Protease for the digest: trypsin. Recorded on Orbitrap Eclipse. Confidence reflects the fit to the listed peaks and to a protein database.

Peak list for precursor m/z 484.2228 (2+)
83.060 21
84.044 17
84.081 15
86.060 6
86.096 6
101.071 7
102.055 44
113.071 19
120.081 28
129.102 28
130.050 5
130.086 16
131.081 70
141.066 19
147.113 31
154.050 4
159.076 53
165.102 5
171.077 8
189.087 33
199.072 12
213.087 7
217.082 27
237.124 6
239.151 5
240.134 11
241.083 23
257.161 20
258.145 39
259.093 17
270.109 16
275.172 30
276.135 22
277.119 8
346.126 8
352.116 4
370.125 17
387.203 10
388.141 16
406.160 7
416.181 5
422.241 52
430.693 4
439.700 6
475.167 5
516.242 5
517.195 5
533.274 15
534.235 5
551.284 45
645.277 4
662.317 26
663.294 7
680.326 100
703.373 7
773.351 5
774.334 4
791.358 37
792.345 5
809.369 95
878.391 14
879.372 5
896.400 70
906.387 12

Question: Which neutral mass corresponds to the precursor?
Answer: Neutral mass: 966.431 Da; formula: (m/z − 1.00728) × 2.

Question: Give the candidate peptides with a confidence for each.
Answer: ASEEEFQK - high, 99%

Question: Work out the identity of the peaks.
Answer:
mz,ion
147.113,y1
275.172,y2
422.241,y3
551.284,y4
680.326,y5
809.369,y6
896.400,y7
159.076,b2
129.102,y1-H2O
130.086,y1-NH3
257.161,y2-H2O
258.145,y2-NH3
533.274,y4-H2O
662.317,y5-H2O
663.294,y5-NH3
791.358,y6-H2O
792.345,y6-NH3
878.391,y7-H2O
879.372,y7-NH3
439.700,y7-H2O++
141.066,b2-H2O
270.109,b3-H2O
131.081,a2
189.087,SE-CO internal
199.072,SE-H2O internal
217.082,SE internal
241.083,EE-H2O internal
259.093,EE internal
276.135,FQ internal
277.119,EF internal
346.126,SEE internal
406.160,EEF internal
475.167,SEEE internal
84.044,immonium E-H2O
84.081,immonium K-NH3
101.071,immonium Q
102.055,immonium E
120.081,immonium F